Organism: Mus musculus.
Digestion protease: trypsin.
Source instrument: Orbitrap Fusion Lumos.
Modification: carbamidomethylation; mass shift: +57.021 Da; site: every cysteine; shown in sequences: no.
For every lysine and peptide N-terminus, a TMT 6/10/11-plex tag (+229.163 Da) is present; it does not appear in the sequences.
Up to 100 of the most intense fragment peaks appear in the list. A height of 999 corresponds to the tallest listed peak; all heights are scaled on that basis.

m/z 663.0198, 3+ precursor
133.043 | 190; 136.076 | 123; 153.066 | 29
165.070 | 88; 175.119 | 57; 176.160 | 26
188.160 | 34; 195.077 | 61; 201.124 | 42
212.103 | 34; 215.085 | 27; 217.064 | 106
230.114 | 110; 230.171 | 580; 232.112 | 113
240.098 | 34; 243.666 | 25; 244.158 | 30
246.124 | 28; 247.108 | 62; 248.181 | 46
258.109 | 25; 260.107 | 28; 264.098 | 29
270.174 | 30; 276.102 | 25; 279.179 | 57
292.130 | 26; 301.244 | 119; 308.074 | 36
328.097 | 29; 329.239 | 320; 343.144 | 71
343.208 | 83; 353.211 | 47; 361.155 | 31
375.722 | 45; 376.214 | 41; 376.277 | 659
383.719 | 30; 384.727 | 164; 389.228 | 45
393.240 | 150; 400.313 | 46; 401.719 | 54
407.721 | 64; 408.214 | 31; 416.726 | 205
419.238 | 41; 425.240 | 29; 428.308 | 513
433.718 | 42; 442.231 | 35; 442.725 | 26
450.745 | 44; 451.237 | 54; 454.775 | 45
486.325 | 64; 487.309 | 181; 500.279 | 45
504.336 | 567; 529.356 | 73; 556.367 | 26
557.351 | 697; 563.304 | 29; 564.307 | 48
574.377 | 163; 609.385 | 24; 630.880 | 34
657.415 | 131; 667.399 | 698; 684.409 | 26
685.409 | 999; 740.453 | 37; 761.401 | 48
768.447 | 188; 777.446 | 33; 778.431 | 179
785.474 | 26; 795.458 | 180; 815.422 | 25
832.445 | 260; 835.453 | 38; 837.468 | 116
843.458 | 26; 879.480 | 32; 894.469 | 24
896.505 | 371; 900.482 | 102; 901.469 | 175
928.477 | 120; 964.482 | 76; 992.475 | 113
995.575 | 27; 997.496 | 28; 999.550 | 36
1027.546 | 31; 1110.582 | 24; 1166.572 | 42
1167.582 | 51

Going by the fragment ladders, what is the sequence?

Since the precursor at m/z 663.0198 has charge 3+, its neutral mass is 1986.038 Da.

y ions read from the C-terminal end; the starting point is water plus a proton (19.018):
y1 376.277: +357.259 = K(+229.16)
y2 504.336: +128.059 = Q
y3 667.399: +163.063 = Y
y4 795.458: +128.059 = Q
y5 896.505: +101.047 = T
y6 995.575: +99.070 = V
What remains between the final y ion and the whole peptide (MH+)? 991.47 = an open gap

Start at 1.007 (a proton) and follow the b series from the N-terminus:
b1 329.239: +328.232 = V with the terminal +229.16
b2 428.308: +99.069 = V
b3 557.351: +129.043 = E
b4 685.409: +128.058 = Q
b5 832.445: +147.036 = M(+15.99)
b6 992.475: +160.030 = C(+57.02)

Peptide matched to the spectrum: VVEQM(+15.99)CVTQYQK, computed mass 1986.032 Da.

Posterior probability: 0.99
What each peak is: 376.28 y1, 504.34 y2, 667.40 y3, 795.46 y4, 896.51 y5, 995.58 y6, 329.24 b1, 428.31 b2, 557.35 b3, 685.41 b4, 832.45 b5, 992.48 b6, 486.33 y2-H2O, 487.31 y2-NH3, 244.16 y2-NH3^2+, 777.45 y4-H2O, 778.43 y4-NH3, 879.48 y5-NH3, 768.45 b5-CH4SO, 815.42 b5-NH3, 928.48 b6-CH4SO, 1027.55 b7-CH4SO, 301.24 a1, 400.31 a2, 529.36 a3, 657.42 a4, 964.48 a6, 201.12 int. VT, 212.10 int. TQ-H2O, 230.11 int. TQ, 232.11 int. CV-CO, 240.10 int. EQ-H2O, 258.11 int. EQ, 260.11 int. CV, 276.10 int. QM(+15.99), 292.13 int. QY, 308.07 int. M(+15.99)C, 343.14 int. CVT-H2O, 361.16 int. CVT, 133.04 imm. C(cam), 136.08 imm. Y, 230.17 cleaved tag